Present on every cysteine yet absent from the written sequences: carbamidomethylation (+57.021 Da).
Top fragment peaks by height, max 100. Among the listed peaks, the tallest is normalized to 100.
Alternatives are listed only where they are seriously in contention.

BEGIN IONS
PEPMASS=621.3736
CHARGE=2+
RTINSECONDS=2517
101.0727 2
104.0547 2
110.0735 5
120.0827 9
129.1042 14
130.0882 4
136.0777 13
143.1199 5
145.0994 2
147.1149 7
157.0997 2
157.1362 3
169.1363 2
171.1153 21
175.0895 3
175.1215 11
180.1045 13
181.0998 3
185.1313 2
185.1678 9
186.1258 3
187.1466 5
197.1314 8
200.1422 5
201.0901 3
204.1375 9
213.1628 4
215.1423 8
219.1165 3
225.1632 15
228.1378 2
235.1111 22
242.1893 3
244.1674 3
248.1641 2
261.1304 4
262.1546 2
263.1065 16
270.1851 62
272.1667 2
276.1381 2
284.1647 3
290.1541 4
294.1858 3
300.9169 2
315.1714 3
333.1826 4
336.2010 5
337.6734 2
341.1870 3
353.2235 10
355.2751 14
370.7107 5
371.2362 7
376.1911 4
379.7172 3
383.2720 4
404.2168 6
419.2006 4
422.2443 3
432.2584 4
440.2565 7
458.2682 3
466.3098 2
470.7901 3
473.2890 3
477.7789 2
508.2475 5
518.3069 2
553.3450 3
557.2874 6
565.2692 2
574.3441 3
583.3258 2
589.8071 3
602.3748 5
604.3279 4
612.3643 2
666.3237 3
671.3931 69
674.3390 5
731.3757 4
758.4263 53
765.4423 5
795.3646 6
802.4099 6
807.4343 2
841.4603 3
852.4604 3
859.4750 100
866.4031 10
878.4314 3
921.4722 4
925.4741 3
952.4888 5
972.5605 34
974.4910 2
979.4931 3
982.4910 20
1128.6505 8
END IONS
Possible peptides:
* IGVITSPTGAAVR | 99%
Modifications: none
Calculated mass: 1240.7139 Da
Precursor error: +15.1 ppm
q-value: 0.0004
Source protein: Exodeoxyribonuclease 7 large subunit (xseA, A0A291KHF5)
Position in protein: 145-157
Neutral mass: 1240.733 Da
Fragment matches: y9 = 859.48 | y7 = 671.39 | b3 = 270.19 | y8 = 758.43 | y10 = 972.56 | b2 = 171.12 | internal GV-CO = 129.10 | a4 = 355.28 | y1 = 175.12 | internal VI-CO = 185.17 | internal IT = 215.14 | internal IT-H2O = 197.13 | y12 = 1128.65 | internal GVIT = 371.24 | y8-H2O++ = 370.71 | internal IT-CO = 187.15 | y7++ = 336.20 | a2 = 143.12 | b4 = 383.27 | internal VI = 213.16 | y8++ = 379.72 | y6 = 574.34 | y5 = 473.29 | a3 = 242.19 | b6-H2O = 553.35 | y9-H2O = 841.46 | b5-H2O = 466.31 | internal GV = 157.10 | y10-H2O++ = 477.78 | prec-H2O++ = 612.36

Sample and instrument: Experimental condition: material: bacterial cells; medium: meat simulation medium; time: exponential growth phase. The proteins were cleaved with trypsin. Instrument: Q Exactive HF-X; fragmentation: HCD.